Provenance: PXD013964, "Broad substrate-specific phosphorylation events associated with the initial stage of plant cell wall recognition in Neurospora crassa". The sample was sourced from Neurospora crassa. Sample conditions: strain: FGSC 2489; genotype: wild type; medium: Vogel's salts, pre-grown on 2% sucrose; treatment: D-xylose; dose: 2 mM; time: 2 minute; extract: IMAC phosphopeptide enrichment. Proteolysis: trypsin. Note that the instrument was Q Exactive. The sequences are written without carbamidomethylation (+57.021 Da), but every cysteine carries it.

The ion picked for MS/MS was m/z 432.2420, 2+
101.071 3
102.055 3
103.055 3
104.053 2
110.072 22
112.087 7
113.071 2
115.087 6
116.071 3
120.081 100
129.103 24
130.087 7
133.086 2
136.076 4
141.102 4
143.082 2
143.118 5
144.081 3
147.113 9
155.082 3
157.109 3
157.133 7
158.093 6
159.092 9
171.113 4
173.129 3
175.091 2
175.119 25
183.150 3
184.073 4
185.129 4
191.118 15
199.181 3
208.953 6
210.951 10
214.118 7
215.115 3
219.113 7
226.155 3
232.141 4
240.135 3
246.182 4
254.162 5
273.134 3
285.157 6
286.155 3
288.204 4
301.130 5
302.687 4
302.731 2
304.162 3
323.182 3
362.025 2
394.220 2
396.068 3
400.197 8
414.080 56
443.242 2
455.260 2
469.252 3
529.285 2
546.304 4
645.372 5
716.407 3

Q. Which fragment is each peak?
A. y1 +K 147.11, y2 +V 246.18, y4 +NW 546.30, y5 +V 645.37, y6 +A 716.41, b2 +FA 219.11, y1-H2O 129.10, y1-NH3 130.09, a2 191.12, int. AVN 285.16, int. VNW 400.20, imm F 120.08, imm W 159.09

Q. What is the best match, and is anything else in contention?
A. FAVNWVK 0.98

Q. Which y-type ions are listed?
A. y1, y2, y4, y5 and y6.